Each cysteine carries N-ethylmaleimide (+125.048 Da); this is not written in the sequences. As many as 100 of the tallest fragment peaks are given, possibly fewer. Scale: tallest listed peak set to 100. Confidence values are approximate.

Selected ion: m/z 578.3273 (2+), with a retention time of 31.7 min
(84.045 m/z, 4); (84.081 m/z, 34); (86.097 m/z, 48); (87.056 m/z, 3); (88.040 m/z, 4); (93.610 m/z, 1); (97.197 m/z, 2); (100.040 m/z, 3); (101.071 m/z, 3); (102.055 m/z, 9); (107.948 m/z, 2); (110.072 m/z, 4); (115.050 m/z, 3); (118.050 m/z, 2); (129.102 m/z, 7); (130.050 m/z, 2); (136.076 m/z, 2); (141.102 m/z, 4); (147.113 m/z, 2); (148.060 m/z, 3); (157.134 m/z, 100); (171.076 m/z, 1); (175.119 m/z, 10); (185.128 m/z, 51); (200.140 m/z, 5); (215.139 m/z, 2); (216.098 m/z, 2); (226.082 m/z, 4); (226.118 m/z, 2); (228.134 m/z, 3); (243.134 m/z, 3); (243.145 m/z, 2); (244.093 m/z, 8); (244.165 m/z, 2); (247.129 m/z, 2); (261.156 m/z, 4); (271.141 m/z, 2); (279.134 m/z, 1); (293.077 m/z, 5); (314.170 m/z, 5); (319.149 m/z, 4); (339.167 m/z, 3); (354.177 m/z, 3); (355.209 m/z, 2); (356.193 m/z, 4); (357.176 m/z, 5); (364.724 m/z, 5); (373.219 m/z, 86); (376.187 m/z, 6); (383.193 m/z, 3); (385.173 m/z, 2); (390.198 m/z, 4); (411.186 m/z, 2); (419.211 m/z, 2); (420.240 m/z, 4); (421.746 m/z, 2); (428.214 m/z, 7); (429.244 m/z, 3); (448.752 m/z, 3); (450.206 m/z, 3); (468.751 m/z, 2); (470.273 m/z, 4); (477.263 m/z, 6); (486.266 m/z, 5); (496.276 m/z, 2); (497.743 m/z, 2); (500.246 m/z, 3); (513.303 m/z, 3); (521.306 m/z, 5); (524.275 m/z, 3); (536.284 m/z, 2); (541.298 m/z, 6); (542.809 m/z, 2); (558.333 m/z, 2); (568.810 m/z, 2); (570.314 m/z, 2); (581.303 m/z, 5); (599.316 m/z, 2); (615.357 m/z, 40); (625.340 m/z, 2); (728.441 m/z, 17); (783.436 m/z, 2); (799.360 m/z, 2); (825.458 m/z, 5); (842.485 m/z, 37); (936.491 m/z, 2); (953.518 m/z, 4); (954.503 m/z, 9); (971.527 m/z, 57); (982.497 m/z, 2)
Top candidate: AIENLK[GG]PTR
Probability: 99%
PTMs: a diglycine remnant of ubiquitin on K6; Backbone bonds with an ion: 7 of 8; Source protein: Nascent polypeptide-associated complex subunit alpha (icd-2, Q86S66); Organism: Caenorhabditis elegans; Precursor neutral mass: 1154.640 Da; Peptide ends: one end was not made by the enzyme; Residues whose order the peaks leave open: P7-T8
Labelled peaks:
  175.119 y1
  373.219 y3
  615.357 y4
  728.441 y5
  364.724 y5++
  842.485 y6
  421.746 y6++
  971.527 y7
  486.266 y7++
  542.809 y8++
  185.128 b2
  314.170 b3
  428.214 b4
  541.298 b5
  783.436 b6
  355.209 y3-H2O
  356.193 y3-NH3
  825.458 y6-NH3
  953.518 y7-H2O
  954.503 y7-NH3
  477.263 y7-H2O++
  411.186 b4-NH3
  524.275 b5-NH3
  157.134 a2
  513.303 a5
  200.140 int. NL-CO
  215.139 int. IE-CO
  216.098 int. EN-CO
  226.082 int. EN-H2O
  228.134 int. NL
  243.134 int. IE
  244.093 int. EN
  339.167 int. IEN-H2O
  357.176 int. IEN
  470.273 int. NLK[GG]
  599.316 int. ENLK[GG]
  84.045 E-H2O immonium
  86.097 L/I immonium
  87.056 N immonium
  102.055 E immonium

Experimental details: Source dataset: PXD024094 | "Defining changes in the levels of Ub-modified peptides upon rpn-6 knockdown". Taxonomy: Caenorhabditis elegans. Study of how proteasome loss changes ubiquitinated peptides in young adult Caenorhabditis elegans. Day-5 adult worms were fed control vector RNAi or rpn-6 RNAi, and diGly-modified peptides were enriched and quantified label-free. Digestion was done with trypsin. Data were collected with HCD fragmentation on Q Exactive HF.